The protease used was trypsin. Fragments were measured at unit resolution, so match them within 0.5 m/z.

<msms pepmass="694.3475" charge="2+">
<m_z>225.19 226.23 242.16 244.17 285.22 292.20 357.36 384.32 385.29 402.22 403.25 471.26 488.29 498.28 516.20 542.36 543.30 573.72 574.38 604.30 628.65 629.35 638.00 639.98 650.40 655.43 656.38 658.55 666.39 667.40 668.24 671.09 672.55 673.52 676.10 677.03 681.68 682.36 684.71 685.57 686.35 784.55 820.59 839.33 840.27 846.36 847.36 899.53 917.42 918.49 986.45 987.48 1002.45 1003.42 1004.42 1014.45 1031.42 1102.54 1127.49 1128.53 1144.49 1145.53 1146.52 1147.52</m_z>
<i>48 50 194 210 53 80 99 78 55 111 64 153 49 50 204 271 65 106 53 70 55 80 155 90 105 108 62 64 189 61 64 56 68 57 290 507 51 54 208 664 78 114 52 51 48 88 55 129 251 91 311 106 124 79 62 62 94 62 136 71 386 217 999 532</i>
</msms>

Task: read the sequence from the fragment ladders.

Neutral mass 1386.680 Da (precursor m/z 694.3475, 2+).

y ions read from the C-terminal end; the starting point is water plus a proton (19.018):
y2 244.17: +225.15 = tentatively K/Q + P, order unknown
y3 357.36: +113.19 = L/I
y5 542.36: +185.00 = tentatively A + N, or G + K/Q, order unknown
y6 655.43: +113.07 = L/I
y7 784.55: +129.12 = E
y8 899.53: +114.98 = D
y9 986.45: +86.92 = S
y10 1146.52: +160.07 = C(+57.02)
Last y -> MH+ (whole peptide): 241.17 = tentatively K/Q + L/I, order unknown

From the N-terminus, the b series, with one proton (1.007) as its origin:
b2 242.16: +241.15 = tentatively K/Q + L/I, order unknown
b3 402.22: +160.06 = C(+57.02)
b5 604.30: +202.08 = tentatively A + M, or D + S, or T + T, order unknown
b7 846.36: +242.06 = tentatively E + L/I, or K/Q + N, order unknown
b8 917.42: +71.06 = A
b9 1031.42: +114.00 = N
b10 1144.49: +113.07 = L/I
Gap from the last b ion to MH+ - H2O: 225.19 = tentatively K/Q + P, order unknown

Reading, N- to C-terminus: {241.15}C[Carbamidomethyl]SDELANL{225.15} (unresolved stretches are given as masses). L = Leu or Ile.

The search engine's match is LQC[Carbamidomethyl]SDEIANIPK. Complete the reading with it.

Gap 241.15 -> LQ (241.143)
Gap 225.15 -> PK (225.148)
Calculated mass 1386.681 Da; observed 1386.680 Da.

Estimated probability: 99%
Ions assigned: 244.17: y2, 357.36: y3, 542.36: y5, 655.43: y6, 784.55: y7, 899.53: y8, 986.45: y9, 1146.52: y10, 573.72: y10^2+, 638.00: y11^2+, 242.16: b2, 402.22: b3, 604.30: b5, 846.36: b7, 917.42: b8, 1031.42: b9, 1144.49: b10, 226.23: y2-H2O, 225.19: b2-NH3, 1014.45: b9-NH3, 1127.49: b10-NH3, 471.26: y4 or b4-H2O, 685.57: precursor-H2O^2+, 543.30: y5 isotope, 847.36: b7 isotope, 918.49: b8 isotope, 987.48: y9 isotope, 1145.53: b10 isotope, 1147.52: y10 isotope